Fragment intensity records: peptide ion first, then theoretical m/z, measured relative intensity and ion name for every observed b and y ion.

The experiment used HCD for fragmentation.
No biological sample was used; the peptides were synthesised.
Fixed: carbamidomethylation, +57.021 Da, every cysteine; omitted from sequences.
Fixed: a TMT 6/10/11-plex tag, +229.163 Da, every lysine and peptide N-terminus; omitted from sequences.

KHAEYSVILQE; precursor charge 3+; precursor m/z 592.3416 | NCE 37
[148.060,9] y1
[276.119,4] y2
[294.218,1] b1 2+
[362.747,4] b2 2+
[398.266,6] b3 2+
[462.787,24] b4 2+
[544.319,26] b5 2+
[587.428,3] b1
[587.835,100] b6 2+
[637.369,51] b7 2+
[693.911,14] b8 2+
[1174.662,1] b6

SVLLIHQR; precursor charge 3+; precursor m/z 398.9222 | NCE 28
[175.119,18] y1
[220.622,45] y3 2+
[277.164,16] y4 2+
[303.178,25] y2
[317.202,7] b1
[333.706,7] y5 2+
[390.248,2] y6 2+
[416.271,50] b2
[440.236,100] y3
[446.795,3] b6 2+
[510.824,1] b7 2+
[529.355,84] b3
[553.320,50] y4
[642.439,63] b4
[666.405,16] y5
[755.523,11] b5
[779.489,1] y6

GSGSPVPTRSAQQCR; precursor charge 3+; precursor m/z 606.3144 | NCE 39
[175.119,26] y1
[287.192,5] b1
[335.150,2] y2
[374.224,4] b2
[431.245,7] b3
[453.222,2] y7 2+
[463.208,4] y3
[518.277,100] b4
[534.804,10] b9 2+
[552.272,10] y9 2+
[578.320,4] b10 2+
[591.267,4] y4
[613.838,4] b11 2+
[615.330,2] b5
[650.333,9] y11 2+
[662.304,8] y5
[677.867,15] b12 2+
[693.849,4] y12 2+
[714.398,41] b6
[722.360,7] y13 2+
[741.897,13] b13 2+
[749.336,18] y6
[765.876,8] y14 2+
[821.912,14] b14 2+

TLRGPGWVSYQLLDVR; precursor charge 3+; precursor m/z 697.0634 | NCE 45
[175.119,44] y1
[274.187,100] y2
[300.705,3] b3 2+
[331.218,7] b1
[389.214,2] y3
[406.253,3] b6 2+
[444.302,6] b2
[499.293,8] b7 2+
[502.298,2] y4
[548.827,5] b8 2+
[592.343,14] b9 2+
[600.403,2] b3
[615.382,4] y5
[673.875,6] b10 2+
[737.904,7] b11 2+
[743.441,3] y6
[811.499,3] b6
[906.504,3] y7
[993.536,8] y8
[997.578,3] b7
[1092.605,3] y9
[1096.646,1] b8
[1183.678,3] b9
[1346.742,2] b10
[1489.780,1] y13

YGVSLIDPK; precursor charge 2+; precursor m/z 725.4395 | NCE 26
[376.276,1] y1
[393.234,4] b1
[450.255,2] b2
[473.328,100] y2
[549.323,6] b3
[588.355,4] y3
[636.355,3] b4
[701.440,3] y4
[749.440,4] b5
[814.524,1] y5
[862.524,5] b6
[901.556,4] y6
[977.551,70] b7
[1057.646,2] y8

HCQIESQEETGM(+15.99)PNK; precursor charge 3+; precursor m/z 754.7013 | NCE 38
[294.189,17] y3 2+
[328.163,22] b3 2+
[367.229,12] b1
[367.707,2] y4 2+
[376.276,21] y1
[384.705,11] b4 2+
[449.226,20] b5 2+
[490.319,16] y2
[492.742,8] b6 2+
[527.260,8] b2
[556.771,8] b7 2+
[587.371,100] y3
[621.293,14] b8 2+
[655.318,20] b3
[685.814,5] b9 2+
[734.407,3] y4
[764.849,1] b11 2+
[768.402,15] b4
[791.428,5] y5
[892.476,3] y6
[897.445,19] b5
[984.477,6] b6
[1021.519,2] y7
[1112.536,5] b7
[1241.578,4] b8
[1370.621,2] b9